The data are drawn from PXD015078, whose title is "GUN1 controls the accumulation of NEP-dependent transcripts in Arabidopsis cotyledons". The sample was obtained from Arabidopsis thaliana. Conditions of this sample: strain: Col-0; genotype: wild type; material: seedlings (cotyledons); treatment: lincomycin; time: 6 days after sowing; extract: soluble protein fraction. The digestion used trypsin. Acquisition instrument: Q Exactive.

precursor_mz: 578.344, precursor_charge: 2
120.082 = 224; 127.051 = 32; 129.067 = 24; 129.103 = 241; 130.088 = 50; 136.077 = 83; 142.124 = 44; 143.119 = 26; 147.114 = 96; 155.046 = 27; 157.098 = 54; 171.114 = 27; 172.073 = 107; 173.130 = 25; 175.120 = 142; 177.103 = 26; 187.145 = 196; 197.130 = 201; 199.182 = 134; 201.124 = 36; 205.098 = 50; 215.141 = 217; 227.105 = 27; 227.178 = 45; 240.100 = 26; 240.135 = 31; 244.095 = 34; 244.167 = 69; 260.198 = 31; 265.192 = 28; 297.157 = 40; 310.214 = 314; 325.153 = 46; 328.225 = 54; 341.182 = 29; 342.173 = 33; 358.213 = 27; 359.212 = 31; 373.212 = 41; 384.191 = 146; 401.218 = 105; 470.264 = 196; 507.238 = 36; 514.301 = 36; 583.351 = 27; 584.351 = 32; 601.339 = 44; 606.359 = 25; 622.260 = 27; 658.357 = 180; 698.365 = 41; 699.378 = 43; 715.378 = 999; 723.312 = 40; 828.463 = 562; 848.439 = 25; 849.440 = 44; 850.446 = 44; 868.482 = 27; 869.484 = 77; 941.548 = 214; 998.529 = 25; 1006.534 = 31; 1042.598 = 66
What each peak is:
143.12: IG-CO internal
171.11: IG internal
173.13: SI-CO internal
175.12: y1
187.15: a2
197.13: b2-H2O
199.18: II-CO internal
201.12: SI internal
215.14: b2
227.11: PE internal
227.18: II internal
310.21: b3-H2O
328.23: b3
384.19: y3-NH3
401.22: y3
514.30: y4
601.34: y5
658.36: y6
715.38: y7
828.46: y8
941.55: y9
1042.60: y10
Suggested sequence: ITIIGGSIPER
Reliability: 99%
PTMs: none
Cleavages seen: 9 of 10
Residues whose order the peaks leave open: P9-E10